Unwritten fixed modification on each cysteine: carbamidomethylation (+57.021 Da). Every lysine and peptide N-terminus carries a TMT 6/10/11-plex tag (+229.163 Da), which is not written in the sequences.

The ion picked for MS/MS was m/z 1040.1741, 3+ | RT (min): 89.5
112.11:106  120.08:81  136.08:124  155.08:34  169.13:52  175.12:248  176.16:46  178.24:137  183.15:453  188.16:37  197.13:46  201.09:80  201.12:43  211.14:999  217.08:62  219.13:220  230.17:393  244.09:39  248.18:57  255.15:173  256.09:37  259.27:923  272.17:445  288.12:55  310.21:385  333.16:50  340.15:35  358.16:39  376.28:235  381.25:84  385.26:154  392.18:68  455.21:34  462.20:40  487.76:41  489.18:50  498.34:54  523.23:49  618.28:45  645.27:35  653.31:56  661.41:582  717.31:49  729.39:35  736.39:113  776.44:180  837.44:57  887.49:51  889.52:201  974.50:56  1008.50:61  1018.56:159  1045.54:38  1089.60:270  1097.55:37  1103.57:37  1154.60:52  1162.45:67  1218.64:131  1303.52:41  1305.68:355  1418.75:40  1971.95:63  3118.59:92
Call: MLFDTHAHLNAEQYDTDLEEVIER (fairly high)
Elemental formula: C133[13C]4H209N34[15N]O46S
Error: +2.8 ppm
Intensity explained: 14%
Cleavages seen: 7 of 23
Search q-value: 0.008
Taxon: Bacillus subtilis
Neutral mass: 3117.500 Da
Stretches of unproven order: M1-D4, H8-D15, T16-D17, L18-E23
Peak labels: [(120.08, "Imm-F"), (136.08, "Imm-Y"), (175.12, "y1"), (230.17, "whole tag"), (487.76, "b6++"), (736.39, "b4"), (837.44, "b5"), (887.49, "y7"), (974.50, "b6"), (1045.54, "b7"), (1103.57, "y9")]

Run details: The specimen is from Bacillus subtilis PY79. Experimental condition: strain: PY79; material: mature spores; extract: high pH reversed-phase peptide fraction; fraction: 2. The enzyme used for digestion was trypsin. Note that the instrument was Orbitrap Fusion.